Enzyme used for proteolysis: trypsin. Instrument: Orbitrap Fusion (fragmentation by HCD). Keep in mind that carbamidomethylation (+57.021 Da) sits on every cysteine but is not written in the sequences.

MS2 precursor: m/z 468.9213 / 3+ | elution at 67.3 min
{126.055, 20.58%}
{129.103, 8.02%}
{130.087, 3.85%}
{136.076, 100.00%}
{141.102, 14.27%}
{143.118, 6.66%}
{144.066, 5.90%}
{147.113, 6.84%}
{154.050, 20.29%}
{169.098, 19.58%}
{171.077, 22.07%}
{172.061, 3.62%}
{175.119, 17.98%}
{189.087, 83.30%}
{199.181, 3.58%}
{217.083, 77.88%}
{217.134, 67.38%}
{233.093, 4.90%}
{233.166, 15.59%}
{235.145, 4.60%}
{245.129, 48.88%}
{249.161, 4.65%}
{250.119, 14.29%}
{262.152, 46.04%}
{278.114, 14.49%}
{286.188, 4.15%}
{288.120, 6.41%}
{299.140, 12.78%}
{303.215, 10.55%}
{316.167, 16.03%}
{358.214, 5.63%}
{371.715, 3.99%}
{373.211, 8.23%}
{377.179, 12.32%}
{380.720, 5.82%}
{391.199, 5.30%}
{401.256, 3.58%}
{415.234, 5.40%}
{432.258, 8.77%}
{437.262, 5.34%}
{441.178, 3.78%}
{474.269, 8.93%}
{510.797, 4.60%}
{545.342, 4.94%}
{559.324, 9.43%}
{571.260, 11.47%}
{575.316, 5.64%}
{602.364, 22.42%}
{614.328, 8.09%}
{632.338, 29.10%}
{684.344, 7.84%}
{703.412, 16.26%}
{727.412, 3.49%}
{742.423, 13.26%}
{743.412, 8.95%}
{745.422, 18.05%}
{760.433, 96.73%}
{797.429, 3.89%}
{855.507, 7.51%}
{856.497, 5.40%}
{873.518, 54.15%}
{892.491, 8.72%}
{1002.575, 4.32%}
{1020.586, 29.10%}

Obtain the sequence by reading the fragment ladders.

The precursor ion at m/z 468.9213 carries charge 3+, so its neutral mass is 1403.742 Da.

Starting from water plus a proton (19.018), the y series reads from the C-terminus:
y1 147.113: +128.095 = K
y2 303.215: +156.102 = R
y3 432.258: +129.043 = E
y4 545.342: +113.084 = L/I
y5 602.364: +57.022 = G
y6 703.412: +101.048 = T
y7 760.433: +57.021 = G
y8 873.518: +113.085 = L/I
y9 1020.586: +147.068 = F
Between the last y ion and the whole peptide (MH+): 384.16 = a gap of unknown composition

The b ladder begins at 1.007 (a proton) and is read from the N-terminus:
b2 217.083: +216.076 = maybe D + T, or E + S; order not shown
b3 288.120: +71.037 = A

Given the precursor mass, the b ion at 288.120 and the y ion at 1020.586 break bonds that are 97.05 apart: P

These steps get as far as [gap 216.076]APFLGTGLERK, leaving the gaps open. Mass does not tell L from I, so L stands for either.

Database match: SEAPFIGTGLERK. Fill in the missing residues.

SE accounts for the 216.076 gap (calc. 216.075).
Whole peptide: calculated 1403.741 Da, measured 1403.742.

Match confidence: high
Peaks accounted for: {"y_1": 147.113, "y_2": 303.215, "y_3": 432.258, "y_4": 545.342, "y_5": 602.364, "y_6": 703.412, "y_7": 760.433, "y_7++": 380.720, "y_8": 873.518, "y_8++": 437.262, "y_9": 1020.586, "y_9++": 510.797, "y_10++": 559.324, "b_2": 217.083, "b_3": 288.120, "y_1-H2O": 129.103, "y_1-NH3": 130.087, "y_2-NH3": 286.188, "y_3-NH3": 415.234, "y_7-H2O": 742.423, "y_7-NH3": 743.412, "y_7-H2O++": 371.715, "y_8-H2O": 855.507, "y_8-NH3": 856.497, "y_9-H2O": 1002.575, "a_2": 189.087, "internal-AP-CO": 141.102, "internal-AP": 169.098, "internal-PF-CO": 217.134, "internal-PF": 245.129, "internal-APF": 316.167, "internal-PFI": 358.214}